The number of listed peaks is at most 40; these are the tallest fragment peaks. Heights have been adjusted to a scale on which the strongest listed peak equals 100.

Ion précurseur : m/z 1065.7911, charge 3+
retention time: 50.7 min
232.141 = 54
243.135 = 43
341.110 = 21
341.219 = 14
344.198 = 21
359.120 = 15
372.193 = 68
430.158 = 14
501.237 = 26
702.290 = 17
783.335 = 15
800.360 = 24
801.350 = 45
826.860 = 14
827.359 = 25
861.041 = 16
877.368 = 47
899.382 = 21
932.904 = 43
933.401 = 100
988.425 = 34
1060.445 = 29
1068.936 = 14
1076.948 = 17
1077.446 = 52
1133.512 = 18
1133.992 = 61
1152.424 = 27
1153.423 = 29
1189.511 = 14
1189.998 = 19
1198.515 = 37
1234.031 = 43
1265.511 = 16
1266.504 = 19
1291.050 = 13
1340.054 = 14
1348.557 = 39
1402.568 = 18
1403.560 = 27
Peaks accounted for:
232.141,y2
341.110,int(EN[Ammonia-loss]N)
372.193,b3-18
430.158,int(EENG)
501.237,b4-18
783.335,b7-18
801.350,b7
826.860,y14(2+)
827.359,y14(2+) isotope
877.368,y8
932.904,y16(2+)
988.425,y17-17(2+)
1076.948,y18(2+)
1152.424,y10
1153.423,y10 isotope
1265.511,y11
1266.504,y11 isotope
1402.568,y12
1403.560,y12 isotope
Top candidate: EFLEN[Ammonia-loss]NAELC[Carbamidomethyl]QPDHIHIC[Carbamidomethyl]DGSEEENGR
Confidence: very weak, 15%
Runners-up: EFLENN[Ammonia-loss]AELC[Carbamidomethyl]QPDHIHIC[Carbamidomethyl]DGSEEENGR, very weak, 15%
The peaks do not settle the modification site.

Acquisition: Sample origin: Homo sapiens. Digestion protease: trypsin. The instrument was Q Exactive, and the fragmentation method was HCD.